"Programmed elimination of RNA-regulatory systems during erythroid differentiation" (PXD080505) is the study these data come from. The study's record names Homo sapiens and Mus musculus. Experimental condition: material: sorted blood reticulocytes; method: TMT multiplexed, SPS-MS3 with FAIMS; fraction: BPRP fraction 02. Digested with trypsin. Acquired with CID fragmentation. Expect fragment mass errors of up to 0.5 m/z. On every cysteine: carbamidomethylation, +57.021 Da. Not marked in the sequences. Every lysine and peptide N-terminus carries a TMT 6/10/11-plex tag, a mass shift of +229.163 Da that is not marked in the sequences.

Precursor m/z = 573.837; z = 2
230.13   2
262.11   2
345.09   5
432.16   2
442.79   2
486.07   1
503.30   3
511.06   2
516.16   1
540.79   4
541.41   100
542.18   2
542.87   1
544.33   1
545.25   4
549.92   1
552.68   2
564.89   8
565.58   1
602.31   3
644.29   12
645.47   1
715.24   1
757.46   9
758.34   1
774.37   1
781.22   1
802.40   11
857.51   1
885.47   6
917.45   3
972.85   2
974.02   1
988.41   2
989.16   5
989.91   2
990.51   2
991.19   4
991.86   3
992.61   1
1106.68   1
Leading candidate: DSLVLQSR
How sure: almost certain
Monoisotopic mass: 1145.6607 Da | Explained intensity: 30% | Cleavages seen: 6 of 7 | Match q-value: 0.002 | Source protein: Probable cytosolic iron-sulfur protein assembly protein CIAO1 (Ciao1, Q99KN2) | Protein's organism: Mus musculus | Neutral mass: 1145.659 Da
Peak annotations: 262.11 (y2) | 345.09 (b1) | 432.16 (b2) | 503.30 (y4) | 545.25 (b3) | 564.89 (prec-18^2) | 602.31 (y5) | 644.29 (b4) | 645.47 (b4 13C) | 757.46 (b5) | 758.34 (b5 13C) | 802.40 (y7) | 885.47 (b6)